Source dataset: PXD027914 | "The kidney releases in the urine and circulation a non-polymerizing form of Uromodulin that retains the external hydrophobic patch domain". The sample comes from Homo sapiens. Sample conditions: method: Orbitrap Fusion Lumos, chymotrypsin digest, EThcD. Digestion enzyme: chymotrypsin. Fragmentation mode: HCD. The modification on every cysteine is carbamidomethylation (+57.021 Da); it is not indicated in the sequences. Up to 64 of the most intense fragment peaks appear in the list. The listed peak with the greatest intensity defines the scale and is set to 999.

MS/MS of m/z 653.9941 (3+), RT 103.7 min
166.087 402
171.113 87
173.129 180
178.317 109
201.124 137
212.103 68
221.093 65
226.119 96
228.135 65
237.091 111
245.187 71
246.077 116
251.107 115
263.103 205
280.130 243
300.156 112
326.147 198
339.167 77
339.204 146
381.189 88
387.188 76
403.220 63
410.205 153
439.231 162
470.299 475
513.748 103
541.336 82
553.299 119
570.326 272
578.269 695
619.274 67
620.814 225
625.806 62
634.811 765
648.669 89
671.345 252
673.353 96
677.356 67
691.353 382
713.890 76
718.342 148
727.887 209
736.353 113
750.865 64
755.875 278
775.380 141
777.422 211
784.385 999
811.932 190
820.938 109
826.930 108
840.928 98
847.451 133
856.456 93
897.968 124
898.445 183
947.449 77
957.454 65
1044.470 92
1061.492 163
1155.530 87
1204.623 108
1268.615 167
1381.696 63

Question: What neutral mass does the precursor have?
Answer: Evaluating 3 × (m/z − 1.00728) gives 1958.960 Da.

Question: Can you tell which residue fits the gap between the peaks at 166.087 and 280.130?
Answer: gap=114.043; residue=asparagine (N); residue mass=114.043

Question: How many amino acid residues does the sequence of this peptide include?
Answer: It contains 18 residues.

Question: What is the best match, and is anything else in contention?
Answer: SLGTKADTHDEILEGLNF (0.99)

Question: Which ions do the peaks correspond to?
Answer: 166.087 = y1 | 171.113 = int(LG) | 173.129 = a2 | 201.124 = b2 | 228.135 = int(LN) | 263.103 = y2-NH3 | 280.130 = y2 | 300.156 = int(LEG) | 513.748 = b10²⁺ | 578.269 = b11²⁺ | 625.806 = b12-H2O²⁺ | 634.811 = b12²⁺ | 673.353 = b7 | 691.353 = b13²⁺ | 755.875 = b14²⁺ | 775.380 = b15-H2O²⁺ | 784.385 = b15²⁺ | 840.928 = b16²⁺ | 1155.530 = b11 | 1268.615 = b12 | 1381.696 = b13